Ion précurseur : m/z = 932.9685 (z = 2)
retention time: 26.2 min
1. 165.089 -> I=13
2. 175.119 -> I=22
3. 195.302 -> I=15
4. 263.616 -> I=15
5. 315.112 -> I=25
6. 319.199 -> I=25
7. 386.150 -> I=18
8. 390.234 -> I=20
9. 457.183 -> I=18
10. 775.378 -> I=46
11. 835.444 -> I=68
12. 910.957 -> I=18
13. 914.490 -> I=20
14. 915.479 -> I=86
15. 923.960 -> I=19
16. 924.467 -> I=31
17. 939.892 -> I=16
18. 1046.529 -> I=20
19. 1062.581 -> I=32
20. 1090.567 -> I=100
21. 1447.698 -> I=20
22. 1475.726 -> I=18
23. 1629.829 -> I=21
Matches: {"RAPTGPPGTPGTPGC(+57.02)AATAK": 0.60}
Measured neutral mass: 1863.922 Da
Annotated peaks: y3 (319.199) | y4 (390.234) | y8 (775.378) | b9 (835.444) | b12 (1090.567) | b10-H2O (914.490) | b10-NH3 (915.479) | p-H2O²⁺ (923.960) | p-NH3²⁺ (924.467) | PGC(+57.02) internal (315.112) | PGC(+57.02)A internal (386.150)

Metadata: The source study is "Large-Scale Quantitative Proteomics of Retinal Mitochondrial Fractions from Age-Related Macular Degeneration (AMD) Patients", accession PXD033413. Taxon: Homo sapiens. Experimental condition: material: retinal pigment epithelium, organelle-enriched fraction; clinical group: early AMD (Minnesota Grading System stage 2). The proteins underwent trypsin digestion. The mass spectrometer used for acquisition was Orbitrap Fusion Lumos.